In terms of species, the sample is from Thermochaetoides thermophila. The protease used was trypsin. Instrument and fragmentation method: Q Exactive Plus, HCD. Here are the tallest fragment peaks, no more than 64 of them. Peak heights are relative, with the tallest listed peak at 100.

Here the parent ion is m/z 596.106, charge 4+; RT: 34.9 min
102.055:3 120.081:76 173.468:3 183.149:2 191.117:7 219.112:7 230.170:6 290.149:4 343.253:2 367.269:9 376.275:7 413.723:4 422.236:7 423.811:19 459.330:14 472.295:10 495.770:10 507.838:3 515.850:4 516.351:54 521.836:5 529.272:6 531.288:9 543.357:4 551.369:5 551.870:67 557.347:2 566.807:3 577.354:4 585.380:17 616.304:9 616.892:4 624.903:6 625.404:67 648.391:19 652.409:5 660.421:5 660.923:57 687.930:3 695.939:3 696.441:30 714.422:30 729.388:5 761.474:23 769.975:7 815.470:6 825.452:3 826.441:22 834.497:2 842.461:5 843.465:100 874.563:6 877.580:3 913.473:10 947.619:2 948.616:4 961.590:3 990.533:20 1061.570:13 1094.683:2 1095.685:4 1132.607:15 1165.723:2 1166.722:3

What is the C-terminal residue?
Residue: lysine (K).

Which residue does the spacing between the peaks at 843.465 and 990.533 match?
Gap of 147.068 observed, consistent with residue mass 147.068 for phenylalanine (F).

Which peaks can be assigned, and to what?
[(376.275, "y1 +K[TMT6plex]"), (367.269, "y2^2 +K[TMT6plex]"), (423.811, "y3^2 +L"), (459.330, "y4^2 +A"), (516.351, "y5^2 +N"), (551.870, "y6^2 +A"), (625.404, "y7^2 +F"), (660.923, "y8^2 +A"), (696.441, "y9^2 +A"), (769.975, "y10^2 +F"), (834.497, "y11^2 +E"), (343.253, "b1 +[TMT6plex]-I"), (472.295, "b2 +E"), (585.380, "b3 +L"), (714.422, "b4 +E"), (843.465, "b5 +E"), (990.533, "b6 +F"), (1061.570, "b7 +A"), (1132.607, "b8 +A"), (507.838, "y5-NH3^2"), (543.357, "y6-NH3^2"), (616.892, "y7-NH3^2"), (652.409, "y8-NH3^2"), (687.930, "y9-NH3^2"), (825.452, "b5-H2O"), (815.470, "a5"), (191.117, "internal FA-CO"), (219.112, "internal FA"), (290.149, "internal FAA"), (102.055, "E immonium"), (120.081, "F immonium"), (230.170, "tag ion")]

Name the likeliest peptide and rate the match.
[TMT6plex]-IELEEFAAFANALK[TMT6plex]K[TMT6plex]
Conf.: very high
Likely also present: [TMT6plex]-SIFALLSPLSPEQR (3+, m/z 596.35): y4 529.272, b3 577.354, y5 616.304, b4 648.391, y6 729.388, b5 761.474, y7 826.441, b6 874.563, y8 913.473, b7 961.590